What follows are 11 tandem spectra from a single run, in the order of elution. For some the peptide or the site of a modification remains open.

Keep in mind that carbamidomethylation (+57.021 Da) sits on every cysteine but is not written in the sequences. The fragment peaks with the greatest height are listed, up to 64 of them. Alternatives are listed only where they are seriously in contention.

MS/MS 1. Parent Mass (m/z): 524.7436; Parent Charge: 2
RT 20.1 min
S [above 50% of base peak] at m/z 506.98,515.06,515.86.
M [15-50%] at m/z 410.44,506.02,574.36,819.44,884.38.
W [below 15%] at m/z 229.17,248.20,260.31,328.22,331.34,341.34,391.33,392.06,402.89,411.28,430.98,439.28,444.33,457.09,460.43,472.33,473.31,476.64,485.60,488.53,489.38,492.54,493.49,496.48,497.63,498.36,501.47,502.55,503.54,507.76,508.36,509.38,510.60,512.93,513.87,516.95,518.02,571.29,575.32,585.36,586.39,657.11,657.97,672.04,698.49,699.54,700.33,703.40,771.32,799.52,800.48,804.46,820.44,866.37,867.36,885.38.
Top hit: EDTENEALK
Confidence in the match: high
Lower-ranked matches: none found
Fragment matches:
515.86	precursor-H2O^2+
574.36	y5
884.38	b8-H2O
771.32	b7-H2O
460.43	y4
402.89	y7^2+
331.34	y3
700.33	b6-H2O
703.40	y6
804.46	y7
260.31	y2
575.32	y5 isotope
328.22	b3-H2O
571.29	b5-H2O

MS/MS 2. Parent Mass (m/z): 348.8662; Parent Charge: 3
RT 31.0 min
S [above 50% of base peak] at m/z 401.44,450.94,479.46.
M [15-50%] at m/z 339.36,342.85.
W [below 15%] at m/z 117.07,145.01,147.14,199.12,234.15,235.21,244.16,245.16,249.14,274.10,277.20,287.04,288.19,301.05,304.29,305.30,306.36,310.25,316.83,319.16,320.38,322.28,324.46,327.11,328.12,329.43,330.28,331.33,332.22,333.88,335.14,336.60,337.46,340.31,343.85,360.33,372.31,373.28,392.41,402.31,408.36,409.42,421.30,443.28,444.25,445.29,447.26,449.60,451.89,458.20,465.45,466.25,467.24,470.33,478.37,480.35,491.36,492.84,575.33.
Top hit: not identified

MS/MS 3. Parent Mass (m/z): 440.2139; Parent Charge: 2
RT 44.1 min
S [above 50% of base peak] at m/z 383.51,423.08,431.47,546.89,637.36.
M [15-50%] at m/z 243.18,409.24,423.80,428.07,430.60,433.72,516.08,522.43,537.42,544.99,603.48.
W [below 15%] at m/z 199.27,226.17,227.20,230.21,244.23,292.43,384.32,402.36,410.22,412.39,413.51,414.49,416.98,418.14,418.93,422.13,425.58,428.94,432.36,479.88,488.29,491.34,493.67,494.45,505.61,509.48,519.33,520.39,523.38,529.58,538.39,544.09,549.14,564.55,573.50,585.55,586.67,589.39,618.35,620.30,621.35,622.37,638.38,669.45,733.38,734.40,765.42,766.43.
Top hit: NQDIFDK
Confidence in the match: high
Lower-ranked matches: none found
Fragment matches:
431.47	precursor-H2O^2+
637.36	y5
383.51	y6^2+
522.43	y4
409.24	y3
243.18	b2
620.30	y5-NH3
226.17	b2-NH3
638.38	y5 isotope
765.42	y6
733.38	b6
523.38	y4 isotope
618.35	b5

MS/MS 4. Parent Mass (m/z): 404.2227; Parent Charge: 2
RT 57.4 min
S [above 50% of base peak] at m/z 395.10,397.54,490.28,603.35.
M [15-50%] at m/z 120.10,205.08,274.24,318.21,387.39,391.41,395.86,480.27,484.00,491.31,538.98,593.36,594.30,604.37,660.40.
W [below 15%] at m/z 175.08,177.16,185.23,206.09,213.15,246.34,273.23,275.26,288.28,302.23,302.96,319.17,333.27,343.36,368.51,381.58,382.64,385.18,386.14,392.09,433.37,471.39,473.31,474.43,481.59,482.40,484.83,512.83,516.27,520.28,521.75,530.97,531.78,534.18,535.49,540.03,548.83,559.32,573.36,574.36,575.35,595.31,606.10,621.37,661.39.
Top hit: FGLSEVR
Confidence in the match: moderate
Lower-ranked matches: none found
Fragment matches:
490.28	y4
603.35	y5
395.10	precursor-H2O^2+
660.40	y6
205.08	b2
274.24	y2
318.21	b3
491.31	y4 isotope
604.37	y5 isotope
302.23	y5^2+
661.39	y6 isotope
177.16	a2
386.14	y3-NH3
534.18	b5
175.08	y1
516.27	b5-H2O
473.31	y4-NH3

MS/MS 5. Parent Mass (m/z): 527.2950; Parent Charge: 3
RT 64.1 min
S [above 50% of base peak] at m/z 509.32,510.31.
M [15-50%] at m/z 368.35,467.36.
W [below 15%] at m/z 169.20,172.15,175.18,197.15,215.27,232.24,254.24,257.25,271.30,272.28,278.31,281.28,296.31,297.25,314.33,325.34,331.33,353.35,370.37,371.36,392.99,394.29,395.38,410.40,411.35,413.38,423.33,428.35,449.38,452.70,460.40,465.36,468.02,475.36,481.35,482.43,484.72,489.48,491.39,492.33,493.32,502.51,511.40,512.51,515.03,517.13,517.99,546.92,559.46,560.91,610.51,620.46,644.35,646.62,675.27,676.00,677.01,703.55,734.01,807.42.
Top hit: GAVLFGHNPQVVVSR
Confidence in the match: moderate
Lower-ranked matches: none found
Fragment matches:
509.32	y9-H2O^2+
175.18	y1
620.46	y11^2+
677.01	y12^2+
560.91	b11^2+
546.92	y10^2+
610.51	b12^2+
703.55	b14^2+
559.46	y5

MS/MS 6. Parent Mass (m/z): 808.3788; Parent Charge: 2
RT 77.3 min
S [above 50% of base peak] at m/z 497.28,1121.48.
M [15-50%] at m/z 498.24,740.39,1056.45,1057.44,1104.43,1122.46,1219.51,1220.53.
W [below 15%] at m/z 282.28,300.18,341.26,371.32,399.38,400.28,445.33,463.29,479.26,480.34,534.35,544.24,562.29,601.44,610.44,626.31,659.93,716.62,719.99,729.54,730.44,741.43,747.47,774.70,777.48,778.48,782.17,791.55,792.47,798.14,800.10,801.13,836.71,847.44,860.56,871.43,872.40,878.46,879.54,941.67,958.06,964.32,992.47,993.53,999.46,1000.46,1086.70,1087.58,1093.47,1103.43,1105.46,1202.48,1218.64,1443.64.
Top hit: no reliable match

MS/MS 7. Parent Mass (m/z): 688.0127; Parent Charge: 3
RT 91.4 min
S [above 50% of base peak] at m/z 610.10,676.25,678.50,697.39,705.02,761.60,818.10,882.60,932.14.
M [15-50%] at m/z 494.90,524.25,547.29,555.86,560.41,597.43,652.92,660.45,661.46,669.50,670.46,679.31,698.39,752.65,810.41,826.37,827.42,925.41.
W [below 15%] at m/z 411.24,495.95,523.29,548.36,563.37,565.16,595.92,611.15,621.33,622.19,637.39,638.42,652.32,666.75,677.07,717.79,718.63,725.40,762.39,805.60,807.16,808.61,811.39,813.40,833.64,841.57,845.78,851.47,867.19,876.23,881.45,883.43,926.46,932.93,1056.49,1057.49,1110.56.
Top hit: QAVEIISQHMVTDTGASFK
Confidence in the match: very high
Lower-ranked matches: none found
Fragment matches:
761.60	y14^2+
818.10	y15^2+
705.02	y13^2+
932.14	y17^2+
882.60	y16^2+
610.10	y6
826.37	y8
494.90	b9-H2O^2+
560.41	b10-H2O^2+
925.41	y9
597.43	y11^2+
524.25	b5-NH3
827.42	y8 isotope
669.50	b12^2+
411.24	b4-NH3
926.46	y9 isotope
1056.49	y10
611.15	y6 isotope
637.39	b6-NH3
851.47	b8-H2O
725.40	y7
523.29	b5-H2O
1057.49	y10 isotope

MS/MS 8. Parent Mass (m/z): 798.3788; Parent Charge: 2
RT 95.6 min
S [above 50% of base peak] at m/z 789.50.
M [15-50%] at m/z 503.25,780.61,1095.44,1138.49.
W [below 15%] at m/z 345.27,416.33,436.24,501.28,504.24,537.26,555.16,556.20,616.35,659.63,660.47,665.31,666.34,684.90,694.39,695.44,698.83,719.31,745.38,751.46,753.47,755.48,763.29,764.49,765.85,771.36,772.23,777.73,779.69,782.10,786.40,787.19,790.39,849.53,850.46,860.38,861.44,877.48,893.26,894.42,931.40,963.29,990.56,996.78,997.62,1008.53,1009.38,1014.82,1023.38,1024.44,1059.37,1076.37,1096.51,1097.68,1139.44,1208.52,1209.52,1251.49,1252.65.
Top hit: GGICISDEVQTGFGR
Confidence in the match: very high
Lower-ranked matches: none found
Fragment matches:
789.50	precursor-H2O^2+
1095.44	y10
537.26	y5
684.90	y12^2+
1096.51	y10 isotope
665.31	y6
931.40	b9
1059.37	b10
436.24	y4
764.49	y7
1008.53	y9
501.28	b5
666.34	y6 isotope
1208.52	y11

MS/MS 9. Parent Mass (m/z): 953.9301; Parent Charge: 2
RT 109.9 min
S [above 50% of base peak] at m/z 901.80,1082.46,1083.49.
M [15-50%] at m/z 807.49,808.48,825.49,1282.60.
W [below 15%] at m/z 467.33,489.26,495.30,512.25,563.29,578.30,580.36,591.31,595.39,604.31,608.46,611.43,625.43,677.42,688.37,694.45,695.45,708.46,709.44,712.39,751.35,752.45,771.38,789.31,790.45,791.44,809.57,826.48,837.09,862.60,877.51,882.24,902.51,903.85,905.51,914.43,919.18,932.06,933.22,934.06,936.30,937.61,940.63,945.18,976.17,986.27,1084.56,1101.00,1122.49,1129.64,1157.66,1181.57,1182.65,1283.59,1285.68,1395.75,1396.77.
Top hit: unassigned

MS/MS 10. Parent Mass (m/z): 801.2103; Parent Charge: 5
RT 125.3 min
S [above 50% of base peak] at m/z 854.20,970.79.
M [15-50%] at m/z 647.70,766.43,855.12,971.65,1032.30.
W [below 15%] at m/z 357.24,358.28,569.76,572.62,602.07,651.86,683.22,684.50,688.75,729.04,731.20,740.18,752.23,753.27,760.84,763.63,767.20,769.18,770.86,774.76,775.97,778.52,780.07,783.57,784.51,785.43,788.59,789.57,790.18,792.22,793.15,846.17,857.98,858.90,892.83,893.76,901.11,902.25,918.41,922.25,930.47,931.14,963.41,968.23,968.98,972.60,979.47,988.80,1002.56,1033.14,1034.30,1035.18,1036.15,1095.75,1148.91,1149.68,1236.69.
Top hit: VENKPPDKDVEWVGIPMQPGAPLISISNGPDSKDPFK
Confidence in the match: high
Lower-ranked matches: none found
Fragment matches:
970.79	y19^2+
854.20	b15^2+
647.70	y19^3+
766.43	y22^3+
1032.30	b18^2+ or y29^3+
688.75	b18^3+
922.25	y18^2+
857.98	y16^2+

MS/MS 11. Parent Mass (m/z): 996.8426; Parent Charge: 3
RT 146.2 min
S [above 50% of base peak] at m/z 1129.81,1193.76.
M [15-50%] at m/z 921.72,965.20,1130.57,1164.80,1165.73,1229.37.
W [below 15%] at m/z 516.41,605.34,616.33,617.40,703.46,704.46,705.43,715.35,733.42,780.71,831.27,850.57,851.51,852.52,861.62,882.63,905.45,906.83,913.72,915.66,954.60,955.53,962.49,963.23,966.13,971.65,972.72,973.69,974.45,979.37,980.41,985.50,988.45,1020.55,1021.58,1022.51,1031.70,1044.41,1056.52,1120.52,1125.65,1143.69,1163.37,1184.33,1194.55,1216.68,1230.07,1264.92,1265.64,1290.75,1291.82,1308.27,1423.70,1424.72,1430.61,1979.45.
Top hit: no confident match

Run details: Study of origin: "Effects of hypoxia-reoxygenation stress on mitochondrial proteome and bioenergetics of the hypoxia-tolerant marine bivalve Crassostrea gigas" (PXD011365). Organism(s): Magallana gigas. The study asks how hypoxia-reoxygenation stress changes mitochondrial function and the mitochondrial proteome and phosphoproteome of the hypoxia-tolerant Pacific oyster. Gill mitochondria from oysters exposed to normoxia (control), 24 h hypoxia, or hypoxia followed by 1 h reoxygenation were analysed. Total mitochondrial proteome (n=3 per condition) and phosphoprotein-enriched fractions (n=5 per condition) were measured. Conditions of this sample: material: gill mitochondria; extract: phosphoprotein-enriched mitochondrial proteins. The protease here was trypsin. The experiment used CID for fragmentation. Expect fragment mass errors of up to 0.5 m/z.